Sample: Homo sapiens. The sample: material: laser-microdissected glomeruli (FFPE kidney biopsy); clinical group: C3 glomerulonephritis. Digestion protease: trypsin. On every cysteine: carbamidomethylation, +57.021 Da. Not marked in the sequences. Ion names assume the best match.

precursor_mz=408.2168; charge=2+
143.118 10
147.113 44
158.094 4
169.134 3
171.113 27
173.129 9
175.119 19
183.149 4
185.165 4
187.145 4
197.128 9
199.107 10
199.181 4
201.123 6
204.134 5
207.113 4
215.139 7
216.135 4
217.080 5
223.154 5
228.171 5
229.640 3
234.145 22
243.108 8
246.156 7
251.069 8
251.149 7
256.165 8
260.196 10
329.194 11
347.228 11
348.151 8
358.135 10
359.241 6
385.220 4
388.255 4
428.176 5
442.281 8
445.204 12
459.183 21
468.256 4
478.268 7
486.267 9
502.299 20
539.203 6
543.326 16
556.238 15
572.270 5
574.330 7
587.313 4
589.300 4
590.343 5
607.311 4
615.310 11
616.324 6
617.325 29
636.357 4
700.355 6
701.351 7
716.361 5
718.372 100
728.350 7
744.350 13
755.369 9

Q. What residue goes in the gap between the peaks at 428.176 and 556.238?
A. Measured gap 128.062 versus residue mass 128.059: a match to glutamine (Q).

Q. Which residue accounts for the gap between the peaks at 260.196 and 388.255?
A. The spacing of 128.059 matches glutamine (Q), whose residue mass is 128.059.

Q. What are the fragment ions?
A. 147.113 [y1 +K], 260.196 [y2 +I], 388.255 [y3 +Q], 502.299 [y4 +N], 617.325 [y5 +D], 718.372 [y6 +T], 199.107 [b2 +PT], 428.176 [b4 +DN], 556.238 [b5 +Q], 700.355 [y6-H2O], 701.351 [y6-NH3], 171.113 [a2], 217.080 [internal TD], 243.108 [internal NQ], 358.135 [internal DNQ], 459.183 [internal TDNQ]

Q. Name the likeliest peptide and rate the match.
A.
1. PTDNQIK: 0.99